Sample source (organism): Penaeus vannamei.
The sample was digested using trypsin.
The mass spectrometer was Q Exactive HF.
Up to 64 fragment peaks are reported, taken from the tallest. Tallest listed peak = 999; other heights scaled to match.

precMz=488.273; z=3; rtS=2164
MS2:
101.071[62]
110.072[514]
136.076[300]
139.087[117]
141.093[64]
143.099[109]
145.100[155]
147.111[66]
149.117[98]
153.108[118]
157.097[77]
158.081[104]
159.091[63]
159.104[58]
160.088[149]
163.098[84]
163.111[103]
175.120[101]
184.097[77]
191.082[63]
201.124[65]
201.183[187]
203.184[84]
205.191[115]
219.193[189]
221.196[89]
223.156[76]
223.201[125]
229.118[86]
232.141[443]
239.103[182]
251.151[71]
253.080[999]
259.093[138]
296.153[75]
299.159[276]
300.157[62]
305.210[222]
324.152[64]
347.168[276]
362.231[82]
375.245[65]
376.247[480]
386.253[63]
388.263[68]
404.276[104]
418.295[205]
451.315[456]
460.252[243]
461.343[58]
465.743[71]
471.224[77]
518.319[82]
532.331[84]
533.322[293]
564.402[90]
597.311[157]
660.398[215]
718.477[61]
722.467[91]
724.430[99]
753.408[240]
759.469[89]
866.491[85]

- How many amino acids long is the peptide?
  The peptide is 10 residues long.

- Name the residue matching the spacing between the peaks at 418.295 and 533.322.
  Between the peaks lies a gap of 115.027, matching aspartate (D), for which the residue mass is 115.027.

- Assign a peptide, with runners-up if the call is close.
  (+304.21)-IDYGIHIN(+0.98)GR
How sure: very high

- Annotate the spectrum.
  110.07 [imm(H)] | 136.08 [imm(Y)] | 175.12 [y1] | 232.14 [y2] | 299.16 [y5 2+] | 347.17 [y3] | 418.30 [b1] | 460.25 [y4] | 465.74 [y8 2+] | 533.32 [b2] | 597.31 [y5] | 753.41 [b4] | 866.49 [b5]